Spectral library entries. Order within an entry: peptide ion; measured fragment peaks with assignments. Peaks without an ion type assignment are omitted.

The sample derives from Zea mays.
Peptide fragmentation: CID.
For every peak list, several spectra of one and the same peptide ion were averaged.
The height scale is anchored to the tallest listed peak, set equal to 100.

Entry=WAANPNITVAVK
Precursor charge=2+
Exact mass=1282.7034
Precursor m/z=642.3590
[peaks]
* 258.118: 22 [b2]
* 329.155: 16 [b3]
* 517.325: 18 [y5]
* 633.835: 41 [p-NH3 2+]
* 744.453: 10 [y7]
* 824.479: 8 [y8-NH3]
* 841.500: 100 [y8]
* 955.544: 45 [y9]
* 1026.580: 66 [y10]
* 1097.614: 20 [y11]
Confidence: firm

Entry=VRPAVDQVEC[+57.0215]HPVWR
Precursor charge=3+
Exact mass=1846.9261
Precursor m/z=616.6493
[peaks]
* 239.145: 10 [b2-NH3]
* 361.193: 8 [y2]
* 383.707: 6 [b7 2+]
* 427.701: 6 [y6 2+]
* 460.259: 7 [y3]
* 492.220: 6 [y7 2+]
* 523.327: 11 [b5]
* 541.753: 7 [y8 2+]
* 557.311: 100 [y4]
* 597.274: 9 [y9-NH3 2+]
* 605.784: 8 [y9 2+]
* 610.637: 11 [p-H2O 3+]
* 610.969: 19 [p-NH3 3+]
* 638.352: 40 [b6]
* 646.306: 16 [b11 2+]
* 694.369: 28 [y5]
* 694.825: 5 [b12 2+]
* 744.360: 11 [b13 2+]
* 766.410: 49 [b7]
* 796.873: 15 [y13 2+]
* 837.482: 9 [a8]
* 854.396: 31 [y6]
* 865.475: 19 [b8]
* 966.524: 5 [a9]
* 983.437: 29 [y7]
* 994.518: 24 [b9]
* 1082.507: 6 [y8]
* 1154.544: 13 [b10]
Confidence: firm

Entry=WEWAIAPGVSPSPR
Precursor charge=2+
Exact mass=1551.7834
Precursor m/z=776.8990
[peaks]
* 316.122: 13 [b2]
* 387.159: 7 [int EWA]
* 500.244: 5 [int EWAI]
* 502.202: 19 [b3]
* 543.280: 13 [y5]
* 573.236: 34 [b4]
* 619.327: 9 [y12 2+]
* 658.326: 9 [a5]
* 686.321: 21 [b5]
* 699.367: 7 [y7]
* 729.362: 10 [a6]
* 757.357: 26 [b6]
* 768.374: 7 [p-NH3 2+]
* 796.419: 100 [y8]
* 867.457: 77 [y9]
* 980.539: 32 [y10]
* 1051.575: 22 [y11]
* 1237.655: 8 [y12]
Confidence: firm